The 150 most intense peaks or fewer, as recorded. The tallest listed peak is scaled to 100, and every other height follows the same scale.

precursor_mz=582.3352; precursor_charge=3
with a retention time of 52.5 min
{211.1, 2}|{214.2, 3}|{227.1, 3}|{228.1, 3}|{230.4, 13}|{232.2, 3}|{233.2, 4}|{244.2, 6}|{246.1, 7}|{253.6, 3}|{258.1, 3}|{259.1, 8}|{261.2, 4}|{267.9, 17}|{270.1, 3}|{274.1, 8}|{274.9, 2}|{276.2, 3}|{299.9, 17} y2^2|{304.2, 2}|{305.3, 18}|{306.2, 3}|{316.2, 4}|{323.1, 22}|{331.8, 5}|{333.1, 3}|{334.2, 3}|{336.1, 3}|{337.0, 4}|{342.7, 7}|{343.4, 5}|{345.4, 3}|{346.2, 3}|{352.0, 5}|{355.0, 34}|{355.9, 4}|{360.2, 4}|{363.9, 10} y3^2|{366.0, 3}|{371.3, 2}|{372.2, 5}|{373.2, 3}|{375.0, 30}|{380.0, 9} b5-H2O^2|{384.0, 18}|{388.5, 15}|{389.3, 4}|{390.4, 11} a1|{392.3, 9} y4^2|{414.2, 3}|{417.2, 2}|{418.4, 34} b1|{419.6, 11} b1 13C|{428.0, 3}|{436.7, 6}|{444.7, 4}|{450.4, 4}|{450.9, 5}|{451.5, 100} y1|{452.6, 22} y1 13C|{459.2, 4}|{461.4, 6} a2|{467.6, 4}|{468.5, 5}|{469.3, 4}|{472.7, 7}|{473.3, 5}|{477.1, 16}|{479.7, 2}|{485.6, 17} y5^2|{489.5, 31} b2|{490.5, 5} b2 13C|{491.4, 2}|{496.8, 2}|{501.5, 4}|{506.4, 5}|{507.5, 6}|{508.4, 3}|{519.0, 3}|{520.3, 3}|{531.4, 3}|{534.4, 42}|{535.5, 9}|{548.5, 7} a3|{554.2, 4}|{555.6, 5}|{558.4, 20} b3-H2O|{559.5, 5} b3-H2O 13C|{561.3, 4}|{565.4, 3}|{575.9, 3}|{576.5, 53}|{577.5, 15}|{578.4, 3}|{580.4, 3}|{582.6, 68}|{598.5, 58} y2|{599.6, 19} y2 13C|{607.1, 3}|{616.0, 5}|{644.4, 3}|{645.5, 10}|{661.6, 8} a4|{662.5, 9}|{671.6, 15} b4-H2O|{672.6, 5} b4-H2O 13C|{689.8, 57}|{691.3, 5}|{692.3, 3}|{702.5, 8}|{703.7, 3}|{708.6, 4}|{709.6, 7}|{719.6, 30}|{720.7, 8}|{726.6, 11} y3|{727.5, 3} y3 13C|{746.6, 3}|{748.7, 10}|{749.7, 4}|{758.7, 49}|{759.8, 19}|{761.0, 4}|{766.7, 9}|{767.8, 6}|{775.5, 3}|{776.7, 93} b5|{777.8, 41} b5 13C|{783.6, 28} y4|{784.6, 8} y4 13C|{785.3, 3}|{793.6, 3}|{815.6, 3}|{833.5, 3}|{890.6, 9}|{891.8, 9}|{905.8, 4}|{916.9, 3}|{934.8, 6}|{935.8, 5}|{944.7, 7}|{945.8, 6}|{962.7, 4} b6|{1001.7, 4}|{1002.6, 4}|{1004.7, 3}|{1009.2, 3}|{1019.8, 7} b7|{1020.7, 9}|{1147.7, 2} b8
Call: [TMTpro]-IASLSWGQM[Oxidation]K[TMTpro]
How sure: confident, 99%
Elemental formula: C66[13C]14H131N15[15N]4O21S
Theoretical neutral mass: 1743.9839 Da
Mass error: -0.1 ppm
Protein match: Mth938 domain-containing protein (Aamdc, Q8R0P4)
Protein's organism: Mus musculus
Order not fixed by the main ion series: S3-S5

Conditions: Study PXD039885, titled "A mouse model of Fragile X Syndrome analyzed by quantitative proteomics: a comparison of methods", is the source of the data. Organism of origin: Mus musculus. Cryopulverized cerebellum lysed by sonication, DTT/CAA, SP3 cleanup and on-bead Trypsin/LysC digestion; TMTpro labeling and high pH reverse phase fractionation; EASY-nLC 1200, 50 cm EASY-Spray column, Orbitrap Eclipse with MS2, SPS-MS3 or RTS-MS3 acquisition. Digestion of the proteins employed trypsin. Fragmentation by HCD; spectra measured on Orbitrap Eclipse. The fragment scans are low resolution (about ±0.5 m/z).